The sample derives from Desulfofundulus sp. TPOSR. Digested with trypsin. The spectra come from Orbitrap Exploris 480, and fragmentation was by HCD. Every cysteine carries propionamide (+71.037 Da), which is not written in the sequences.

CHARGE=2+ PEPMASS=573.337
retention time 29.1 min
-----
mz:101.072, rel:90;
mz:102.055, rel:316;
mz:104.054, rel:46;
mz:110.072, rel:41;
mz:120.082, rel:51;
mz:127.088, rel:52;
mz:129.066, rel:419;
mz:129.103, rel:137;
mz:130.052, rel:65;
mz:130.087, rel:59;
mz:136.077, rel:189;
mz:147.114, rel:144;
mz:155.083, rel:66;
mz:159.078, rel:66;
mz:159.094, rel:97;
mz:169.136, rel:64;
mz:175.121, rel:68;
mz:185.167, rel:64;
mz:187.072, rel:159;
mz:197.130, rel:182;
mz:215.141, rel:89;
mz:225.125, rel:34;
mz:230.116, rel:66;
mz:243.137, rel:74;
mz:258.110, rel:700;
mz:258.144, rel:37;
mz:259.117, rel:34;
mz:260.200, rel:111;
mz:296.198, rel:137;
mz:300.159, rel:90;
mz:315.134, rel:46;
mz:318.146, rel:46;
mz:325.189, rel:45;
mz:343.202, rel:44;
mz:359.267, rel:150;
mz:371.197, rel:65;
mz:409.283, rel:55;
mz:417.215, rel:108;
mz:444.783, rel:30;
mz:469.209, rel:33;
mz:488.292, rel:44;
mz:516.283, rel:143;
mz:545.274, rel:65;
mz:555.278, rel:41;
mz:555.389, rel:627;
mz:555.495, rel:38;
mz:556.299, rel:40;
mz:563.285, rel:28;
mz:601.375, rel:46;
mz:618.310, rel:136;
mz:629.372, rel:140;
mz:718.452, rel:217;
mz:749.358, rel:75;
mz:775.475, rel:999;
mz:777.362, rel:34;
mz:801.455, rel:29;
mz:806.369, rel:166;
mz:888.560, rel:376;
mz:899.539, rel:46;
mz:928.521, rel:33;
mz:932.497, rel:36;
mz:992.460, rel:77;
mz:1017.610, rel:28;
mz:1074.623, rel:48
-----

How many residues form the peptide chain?
The peptide has 11 residues.

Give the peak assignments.
- 775.48: y_7
- 258.11: b_3
- 555.39: y_5
- 129.07: b_2
- 888.56: y_8
- 102.06: imm. E
- 718.45: y_6
- 136.08: imm. Y
- 197.13: PV internal
- 187.07: GE internal
- 359.27: y_3
- 147.11: y_1
- 296.20: PVV internal
- 129.10: y_1-H2O
- 260.20: y_2
- 417.22: GYPV internal
- 300.16: GEL internal
- 101.07: a_2
- 215.14: EL-CO internal
- 243.14: EL internal
- 230.12: a_3
- 159.08: GE-CO internal
- 371.20: b_4
- 169.14: PV-CO internal
- 130.09: y_1-NH3
- 409.28: PVVL internal
- 1074.62: y_10
- 318.15: GYP internal
- 343.20: a_4
- 225.13: EL-H2O internal
- 444.78: y_8^2
- 1017.61: y_9

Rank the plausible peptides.
AGELGYPVVLK
Match confidence: 0.99